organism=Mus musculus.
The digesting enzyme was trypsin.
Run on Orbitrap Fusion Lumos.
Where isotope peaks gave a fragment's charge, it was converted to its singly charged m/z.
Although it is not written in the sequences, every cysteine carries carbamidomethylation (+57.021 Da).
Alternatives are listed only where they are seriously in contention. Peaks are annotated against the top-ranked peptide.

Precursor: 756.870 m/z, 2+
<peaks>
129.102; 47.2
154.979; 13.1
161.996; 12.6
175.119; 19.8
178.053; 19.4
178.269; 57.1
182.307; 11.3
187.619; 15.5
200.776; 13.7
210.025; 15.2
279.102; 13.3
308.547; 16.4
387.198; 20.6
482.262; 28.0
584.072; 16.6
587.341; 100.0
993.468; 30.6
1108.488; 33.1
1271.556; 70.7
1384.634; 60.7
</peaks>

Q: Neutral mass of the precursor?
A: The neutral mass is 1511.725 Da, from (m/z − 1.00728) × 2.

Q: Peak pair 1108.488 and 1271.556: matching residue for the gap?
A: The interval measures 163.068 and matches tyrosine (Y), residue mass 163.063.

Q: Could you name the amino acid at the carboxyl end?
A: Arginine (R)

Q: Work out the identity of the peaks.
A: 175.119 -> y1 +R, 387.198 -> y3 +PD, 993.468 -> y8, 1108.488 -> y9 +D, 1271.556 -> y10 +Y, 1384.634 -> y11 +L

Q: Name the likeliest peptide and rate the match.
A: KLYDYESNIPDR
P(correct): 0.99

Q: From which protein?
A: NKAP domain containing 1 (Nkapd1, E9PUQ3), residues 96 to 107.

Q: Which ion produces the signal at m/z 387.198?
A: m/z: 387.198 | Ion: y3 | Description: the last 3 residues (PDR), charge 1+

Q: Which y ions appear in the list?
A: y1, y3, y8, y9, y10 and y11.

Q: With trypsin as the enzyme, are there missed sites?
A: Total missed: 1 (after K1).